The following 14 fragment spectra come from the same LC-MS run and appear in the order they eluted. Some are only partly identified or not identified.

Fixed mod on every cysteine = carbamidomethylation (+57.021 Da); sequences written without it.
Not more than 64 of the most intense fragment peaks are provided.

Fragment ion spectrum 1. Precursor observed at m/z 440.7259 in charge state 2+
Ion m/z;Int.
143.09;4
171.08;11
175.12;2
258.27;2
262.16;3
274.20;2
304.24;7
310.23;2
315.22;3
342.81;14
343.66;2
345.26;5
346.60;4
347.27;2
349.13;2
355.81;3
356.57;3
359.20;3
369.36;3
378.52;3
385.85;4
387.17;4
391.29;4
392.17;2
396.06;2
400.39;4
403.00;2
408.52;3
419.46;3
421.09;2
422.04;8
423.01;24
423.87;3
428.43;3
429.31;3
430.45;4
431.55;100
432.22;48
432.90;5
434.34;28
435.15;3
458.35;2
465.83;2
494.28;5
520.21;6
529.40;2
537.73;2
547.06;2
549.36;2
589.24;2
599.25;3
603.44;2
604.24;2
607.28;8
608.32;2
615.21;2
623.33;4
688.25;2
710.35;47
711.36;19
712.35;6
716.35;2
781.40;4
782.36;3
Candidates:
  VASEALM(diox)K (90%)
Observed mass: 879.437 Da
Fragment matches: 143.09 = a2, 171.08 = b2, 258.27 = b3, 310.23 = y2, 359.20 = a4, 387.17 = b4, 431.55 = prec-H2O²⁺, 494.28 = y4, 623.33 = y5, 710.35 = y6, 711.36 = y6 M+1, 716.35 = b7-H2O, 781.40 = y7, 782.36 = y7 M+1

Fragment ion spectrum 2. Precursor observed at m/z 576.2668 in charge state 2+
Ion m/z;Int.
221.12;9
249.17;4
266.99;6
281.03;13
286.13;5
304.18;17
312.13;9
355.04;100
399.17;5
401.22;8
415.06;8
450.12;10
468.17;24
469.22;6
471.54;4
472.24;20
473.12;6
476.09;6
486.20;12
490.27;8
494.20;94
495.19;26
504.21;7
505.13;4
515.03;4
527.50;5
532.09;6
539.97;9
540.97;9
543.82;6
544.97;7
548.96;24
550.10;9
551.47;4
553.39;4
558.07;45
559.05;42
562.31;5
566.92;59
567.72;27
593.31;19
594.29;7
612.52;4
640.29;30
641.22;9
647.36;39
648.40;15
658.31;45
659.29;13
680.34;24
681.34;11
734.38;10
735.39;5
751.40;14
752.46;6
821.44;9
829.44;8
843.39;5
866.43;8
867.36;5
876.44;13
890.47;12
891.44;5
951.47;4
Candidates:
  GDLDASVPSM(diox)K (85%)
  other (15%)
Observed mass: 1150.519 Da
Fragment matches: 286.13 = b3, 401.22 = b4, 472.24 = b5, 473.12 = b5 M+1, 490.27 = y9²⁺, 494.20 = y4, 495.19 = y4 M+1, 566.92 = prec-H2O²⁺, 593.31 = y5, 594.29 = y5 M+1, 640.29 = b7-H2O, 641.22 = b7-H2O M+1, 658.31 = b7, 659.29 = b7 M+1, 680.34 = y6, 681.34 = y6 M+1, 734.38 = y7-NH3, 735.39 = y7-NH3 M+1, 751.40 = y7, 752.46 = y7 M+1, 866.43 = y8, 867.36 = y8 M+1

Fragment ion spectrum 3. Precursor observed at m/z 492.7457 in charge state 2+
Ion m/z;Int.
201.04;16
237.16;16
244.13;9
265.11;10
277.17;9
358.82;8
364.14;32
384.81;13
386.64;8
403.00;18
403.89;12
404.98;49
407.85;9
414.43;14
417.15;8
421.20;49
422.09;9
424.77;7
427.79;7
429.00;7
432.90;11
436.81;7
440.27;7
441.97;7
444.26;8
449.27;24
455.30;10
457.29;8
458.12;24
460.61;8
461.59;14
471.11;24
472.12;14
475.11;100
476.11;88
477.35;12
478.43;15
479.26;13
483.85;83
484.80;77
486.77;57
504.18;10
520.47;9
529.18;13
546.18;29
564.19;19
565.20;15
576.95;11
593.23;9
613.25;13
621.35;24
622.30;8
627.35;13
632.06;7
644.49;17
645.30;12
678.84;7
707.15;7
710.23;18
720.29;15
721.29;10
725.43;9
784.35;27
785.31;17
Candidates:
  AEM(diox)TVFVR (90%)
Observed mass: 983.477 Da
Fragment matches: 201.04 = b2, 364.14 = b3, 421.20 = y3, 422.09 = y3 M+1, 457.29 = y7²⁺, 483.85 = prec-H2O²⁺, 546.18 = b5-H2O, 564.19 = b5, 621.35 = y5, 622.30 = y5 M+1, 784.35 = y6, 785.31 = y6 M+1

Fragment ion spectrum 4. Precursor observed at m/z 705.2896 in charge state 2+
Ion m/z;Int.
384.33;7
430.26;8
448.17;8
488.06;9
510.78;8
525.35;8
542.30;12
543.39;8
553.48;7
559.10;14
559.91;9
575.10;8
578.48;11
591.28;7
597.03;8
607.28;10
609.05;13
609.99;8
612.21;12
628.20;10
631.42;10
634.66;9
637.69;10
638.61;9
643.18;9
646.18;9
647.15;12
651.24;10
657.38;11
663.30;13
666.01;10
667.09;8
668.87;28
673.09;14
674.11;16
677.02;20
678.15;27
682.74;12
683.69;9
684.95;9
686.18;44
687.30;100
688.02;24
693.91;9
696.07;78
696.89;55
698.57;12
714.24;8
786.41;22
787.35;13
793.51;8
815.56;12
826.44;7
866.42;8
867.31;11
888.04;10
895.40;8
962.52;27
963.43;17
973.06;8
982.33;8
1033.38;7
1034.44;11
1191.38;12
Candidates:
  M(ox)AGTAFDFENM(diox)K (85%)
  other (15%)
Observed mass: 1408.565 Da
Fragment matches: 430.26 = b5-H2O, 448.17 = b5, 553.48 = y4, 696.07 = prec-H2O²⁺, 815.56 = y6, 962.52 = y7, 963.43 = y7 M+1, 1033.38 = y8

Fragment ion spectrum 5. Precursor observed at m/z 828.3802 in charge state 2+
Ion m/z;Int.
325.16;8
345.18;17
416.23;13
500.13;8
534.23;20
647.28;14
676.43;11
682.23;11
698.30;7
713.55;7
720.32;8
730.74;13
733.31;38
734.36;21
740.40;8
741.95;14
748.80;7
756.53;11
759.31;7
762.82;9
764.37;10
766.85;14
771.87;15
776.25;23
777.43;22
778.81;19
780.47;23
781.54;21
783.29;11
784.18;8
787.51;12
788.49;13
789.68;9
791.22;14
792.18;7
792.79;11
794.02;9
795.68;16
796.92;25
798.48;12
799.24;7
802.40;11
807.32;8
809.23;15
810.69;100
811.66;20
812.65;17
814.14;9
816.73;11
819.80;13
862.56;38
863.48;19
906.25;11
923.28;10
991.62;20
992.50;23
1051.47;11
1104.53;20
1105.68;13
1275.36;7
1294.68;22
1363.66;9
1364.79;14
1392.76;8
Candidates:
  EM(diox)SGDLEEGM(ox)LAVVK (85%)
  other (15%)
Observed mass: 1654.746 Da
Fragment matches: 345.18 = y3, 416.23 = y4, 534.23 = b5-H2O, 647.28 = b6-H2O, 676.43 = y6, 733.31 = y7, 734.36 = y7 M+1, 776.25 = b7-H2O, 862.56 = y8, 863.48 = y8 M+1, 923.28 = b8, 991.62 = y9, 1104.53 = y10, 1105.68 = y10 M+1, 1363.66 = y13, 1392.76 = b13-H2O

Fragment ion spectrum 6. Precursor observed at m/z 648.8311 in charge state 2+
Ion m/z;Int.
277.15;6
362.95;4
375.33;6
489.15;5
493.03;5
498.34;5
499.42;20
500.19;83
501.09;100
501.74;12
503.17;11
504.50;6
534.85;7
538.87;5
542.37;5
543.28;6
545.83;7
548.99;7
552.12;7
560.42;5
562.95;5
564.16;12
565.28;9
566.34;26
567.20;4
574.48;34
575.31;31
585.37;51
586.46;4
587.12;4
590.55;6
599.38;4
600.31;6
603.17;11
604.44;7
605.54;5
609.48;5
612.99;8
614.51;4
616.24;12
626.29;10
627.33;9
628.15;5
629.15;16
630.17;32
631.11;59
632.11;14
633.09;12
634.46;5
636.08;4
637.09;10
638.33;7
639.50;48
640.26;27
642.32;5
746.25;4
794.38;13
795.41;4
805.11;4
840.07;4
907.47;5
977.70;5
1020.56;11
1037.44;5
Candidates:
  LM(diox)LISM(ox)ANDLK (40%)
  other (60%)
Observed mass: 1295.648 Da
Fragment matches: 277.15 = b2, 375.33 = y3, 489.15 = y4, 501.74 = y9-H2O²⁺, 503.17 = b4, 542.37 = y5-H2O, 543.28 = y5-NH3, 560.42 = y5, 639.50 = prec-H2O²⁺, 794.38 = y7, 795.41 = y7 M+1, 907.47 = y8, 1020.56 = y9, 1037.44 = b9

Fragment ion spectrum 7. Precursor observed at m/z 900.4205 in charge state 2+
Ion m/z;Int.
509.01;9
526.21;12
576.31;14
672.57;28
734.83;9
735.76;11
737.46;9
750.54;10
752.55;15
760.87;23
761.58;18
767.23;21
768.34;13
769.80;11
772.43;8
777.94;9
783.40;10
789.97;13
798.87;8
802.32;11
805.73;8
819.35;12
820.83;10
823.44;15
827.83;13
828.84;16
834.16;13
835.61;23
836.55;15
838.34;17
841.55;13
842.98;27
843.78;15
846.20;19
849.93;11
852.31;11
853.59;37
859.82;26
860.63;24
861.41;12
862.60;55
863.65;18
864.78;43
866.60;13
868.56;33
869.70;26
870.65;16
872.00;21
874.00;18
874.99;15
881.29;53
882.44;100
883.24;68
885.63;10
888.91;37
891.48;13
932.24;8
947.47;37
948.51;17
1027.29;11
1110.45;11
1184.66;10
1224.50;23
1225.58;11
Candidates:
  SM(ox)LEVNYPM(diox)ENGIVR (40%)
  other (60%)
Observed mass: 1798.826 Da
Fragment matches: 576.31 = b5, 783.40 = y13²⁺, 853.59 = b7, 891.48 = prec-H2O²⁺, 947.47 = y8, 948.51 = y8 M+1, 1110.45 = y9, 1224.50 = y10 or b10-H2O

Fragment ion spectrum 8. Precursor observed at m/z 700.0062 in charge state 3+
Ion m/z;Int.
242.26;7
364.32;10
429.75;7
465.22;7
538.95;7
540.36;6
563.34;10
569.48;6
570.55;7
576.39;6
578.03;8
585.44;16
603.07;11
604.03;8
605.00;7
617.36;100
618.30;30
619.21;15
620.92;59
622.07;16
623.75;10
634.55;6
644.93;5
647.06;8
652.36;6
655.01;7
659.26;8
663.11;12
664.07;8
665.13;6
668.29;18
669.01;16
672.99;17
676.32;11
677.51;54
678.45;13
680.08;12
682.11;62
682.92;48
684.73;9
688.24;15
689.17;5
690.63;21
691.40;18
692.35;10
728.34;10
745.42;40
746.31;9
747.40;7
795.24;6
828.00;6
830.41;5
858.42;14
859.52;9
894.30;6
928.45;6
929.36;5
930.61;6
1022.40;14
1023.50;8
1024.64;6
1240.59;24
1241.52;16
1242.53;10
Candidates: no confident match
Observed mass: 2096.997 Da

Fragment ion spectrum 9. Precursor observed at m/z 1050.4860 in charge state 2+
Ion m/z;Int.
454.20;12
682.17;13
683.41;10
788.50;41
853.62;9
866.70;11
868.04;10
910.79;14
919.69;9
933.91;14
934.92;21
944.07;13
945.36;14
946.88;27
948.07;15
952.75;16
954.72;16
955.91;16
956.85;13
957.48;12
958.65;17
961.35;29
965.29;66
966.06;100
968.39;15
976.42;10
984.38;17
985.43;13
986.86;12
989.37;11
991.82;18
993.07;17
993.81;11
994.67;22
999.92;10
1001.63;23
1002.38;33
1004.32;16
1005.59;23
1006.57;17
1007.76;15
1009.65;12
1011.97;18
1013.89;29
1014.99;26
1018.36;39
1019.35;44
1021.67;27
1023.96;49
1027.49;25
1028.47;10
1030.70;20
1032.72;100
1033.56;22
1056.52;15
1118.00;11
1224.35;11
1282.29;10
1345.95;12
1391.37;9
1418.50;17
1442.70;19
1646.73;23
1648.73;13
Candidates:
  VAPADGFSDLAM(ox)QVM(diox)TSPSK (35%)
  other (65%)
Observed mass: 2098.957 Da
Fragment matches: 454.20 = b5, 682.17 = y6, 965.29 = y18²⁺, 1056.52 = y9, 1418.50 = b14, 1442.70 = y13, 1646.73 = y15

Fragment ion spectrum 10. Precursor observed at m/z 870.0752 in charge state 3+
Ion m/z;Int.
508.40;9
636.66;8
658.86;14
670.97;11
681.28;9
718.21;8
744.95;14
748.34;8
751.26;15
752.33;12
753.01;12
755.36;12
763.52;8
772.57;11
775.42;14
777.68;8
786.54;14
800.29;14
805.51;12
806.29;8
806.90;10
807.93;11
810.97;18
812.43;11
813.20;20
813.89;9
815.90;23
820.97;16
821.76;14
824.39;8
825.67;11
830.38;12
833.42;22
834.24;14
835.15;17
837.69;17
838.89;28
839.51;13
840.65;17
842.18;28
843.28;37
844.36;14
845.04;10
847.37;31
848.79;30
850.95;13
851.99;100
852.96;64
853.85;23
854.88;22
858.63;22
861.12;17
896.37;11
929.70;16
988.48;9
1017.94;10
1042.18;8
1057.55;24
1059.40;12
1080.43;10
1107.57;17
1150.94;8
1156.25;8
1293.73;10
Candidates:
  YTEHSTVGLAQQWDQLDQLGM(diox)R (35%)
  other (65%)
Observed mass: 2607.204 Da
Fragment matches: 508.40 = y4, 751.26 = y6, 775.42 = y12²⁺, 810.97 = y13²⁺, 847.37 = y7-NH3 or a8, 929.70 = b16²⁺, 988.48 = b9, 1059.40 = b10, 1107.57 = y9 or b19²⁺, 1293.73 = y10

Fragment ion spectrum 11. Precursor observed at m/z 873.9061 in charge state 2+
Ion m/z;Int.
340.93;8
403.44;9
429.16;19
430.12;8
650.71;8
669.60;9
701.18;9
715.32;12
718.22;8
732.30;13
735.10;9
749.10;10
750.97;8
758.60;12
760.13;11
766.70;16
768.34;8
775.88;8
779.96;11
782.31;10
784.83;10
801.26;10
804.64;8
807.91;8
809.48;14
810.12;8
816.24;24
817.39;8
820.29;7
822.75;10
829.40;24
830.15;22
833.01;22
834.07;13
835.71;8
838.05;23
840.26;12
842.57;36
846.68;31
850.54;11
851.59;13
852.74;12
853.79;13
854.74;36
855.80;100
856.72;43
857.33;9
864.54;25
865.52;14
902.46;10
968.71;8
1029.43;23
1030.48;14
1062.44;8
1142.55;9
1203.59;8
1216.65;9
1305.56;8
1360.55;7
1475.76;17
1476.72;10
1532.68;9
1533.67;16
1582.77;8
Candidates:
  TSITSDIGM(diox)QFFDPR (40%)
  other (60%)
Observed mass: 1745.798 Da
Fragment matches: 403.44 = b4, 779.96 = y13²⁺, 809.48 = y6, 1029.43 = y8, 1030.48 = y8 M+1, 1142.55 = y9, 1360.55 = b12, 1475.76 = b13, 1476.72 = b13 M+1

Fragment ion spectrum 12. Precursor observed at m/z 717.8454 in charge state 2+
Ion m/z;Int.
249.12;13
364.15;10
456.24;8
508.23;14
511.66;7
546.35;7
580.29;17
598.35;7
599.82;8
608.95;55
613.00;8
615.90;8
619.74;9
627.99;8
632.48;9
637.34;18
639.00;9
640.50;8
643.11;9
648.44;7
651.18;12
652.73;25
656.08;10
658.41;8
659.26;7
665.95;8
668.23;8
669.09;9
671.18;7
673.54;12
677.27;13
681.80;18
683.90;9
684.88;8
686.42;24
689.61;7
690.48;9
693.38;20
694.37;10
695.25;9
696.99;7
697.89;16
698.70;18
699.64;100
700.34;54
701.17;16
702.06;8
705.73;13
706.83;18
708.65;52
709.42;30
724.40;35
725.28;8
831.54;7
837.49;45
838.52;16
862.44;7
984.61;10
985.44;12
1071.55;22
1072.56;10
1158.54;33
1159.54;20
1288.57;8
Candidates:
  M(diox)LSSFLSEDVFK (85%)
  other (15%)
Observed mass: 1433.676 Da
Fragment matches: 249.12 = a2, 364.15 = b3, 508.23 = y4, 580.29 = b5-H2O, 598.35 = b5, 637.34 = y5, 693.38 = b6-H2O, 694.37 = b6-H2O M+1, 708.65 = prec-H2O²⁺, 724.40 = y6, 725.28 = y6 M+1, 837.49 = y7, 838.52 = y7 M+1, 984.61 = y8, 1071.55 = y9, 1072.56 = y9 M+1, 1158.54 = y10, 1159.54 = y10 M+1, 1288.57 = b11

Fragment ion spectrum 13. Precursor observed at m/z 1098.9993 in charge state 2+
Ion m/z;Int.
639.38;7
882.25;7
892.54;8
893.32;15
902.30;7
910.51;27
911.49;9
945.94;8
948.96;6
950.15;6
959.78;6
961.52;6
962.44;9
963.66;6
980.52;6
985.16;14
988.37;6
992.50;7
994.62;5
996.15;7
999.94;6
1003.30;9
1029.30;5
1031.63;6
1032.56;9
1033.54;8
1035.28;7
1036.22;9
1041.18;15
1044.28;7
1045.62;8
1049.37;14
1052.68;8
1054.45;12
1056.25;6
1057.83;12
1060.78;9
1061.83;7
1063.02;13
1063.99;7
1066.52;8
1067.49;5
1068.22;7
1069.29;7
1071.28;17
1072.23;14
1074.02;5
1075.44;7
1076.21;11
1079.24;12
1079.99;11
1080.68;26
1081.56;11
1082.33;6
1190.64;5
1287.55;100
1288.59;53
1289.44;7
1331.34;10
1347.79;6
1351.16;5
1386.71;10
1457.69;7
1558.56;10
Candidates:
  VFNDYTAVPDLYFENAM(diox)R (35%)
  other (65%)
Observed mass: 2195.984 Da
Fragment matches: 639.38 = b5, 892.54 = b8-H2O, 893.32 = b8-NH3, 910.51 = b8, 911.49 = b8 M+1, 962.44 = y7, 1075.44 = y8, 1190.64 = y9, 1287.55 = y10, 1288.59 = y10 M+1, 1386.71 = y11, 1457.69 = y12

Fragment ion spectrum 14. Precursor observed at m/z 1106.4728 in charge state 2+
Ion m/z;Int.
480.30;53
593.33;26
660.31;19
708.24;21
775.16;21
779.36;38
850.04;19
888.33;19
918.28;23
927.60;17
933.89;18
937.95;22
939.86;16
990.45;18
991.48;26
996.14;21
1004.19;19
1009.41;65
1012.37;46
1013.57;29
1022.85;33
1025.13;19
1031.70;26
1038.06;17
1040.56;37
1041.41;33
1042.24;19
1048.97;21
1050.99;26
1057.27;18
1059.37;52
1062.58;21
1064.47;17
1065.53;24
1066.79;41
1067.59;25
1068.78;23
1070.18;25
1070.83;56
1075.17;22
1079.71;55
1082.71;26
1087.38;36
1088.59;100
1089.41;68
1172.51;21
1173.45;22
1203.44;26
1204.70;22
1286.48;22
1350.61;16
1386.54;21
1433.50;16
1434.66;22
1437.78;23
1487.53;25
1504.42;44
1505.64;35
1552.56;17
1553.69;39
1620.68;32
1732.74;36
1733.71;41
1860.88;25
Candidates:
  ETASGDVDSFYNFADIQM(diox)GI (90%)
Observed mass: 2210.931 Da
Fragment matches: 480.30 = y4, 593.33 = y5, 660.31 = b7, 708.24 = y6, 775.16 = b8, 779.36 = y7, 991.48 = b10-H2O, 1009.41 = b10, 1040.56 = y9, 1172.51 = b11, 1203.44 = y10, 1286.48 = b12, 1350.61 = y11, 1433.50 = b13, 1437.78 = y12, 1487.53 = b14-NH3, 1504.42 = b14, 1552.56 = y13, 1732.74 = b16, 1733.71 = b16 M+1, 1860.88 = b17

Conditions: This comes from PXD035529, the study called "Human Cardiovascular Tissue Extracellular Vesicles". Experimental condition: organism: Homo sapiens; material: aortic valve tissue extracellular vesicles. Cleaved with trypsin. Acquisition: CID on Orbitrap Fusion Lumos. The fragment scans are low resolution (about ±0.5 m/z).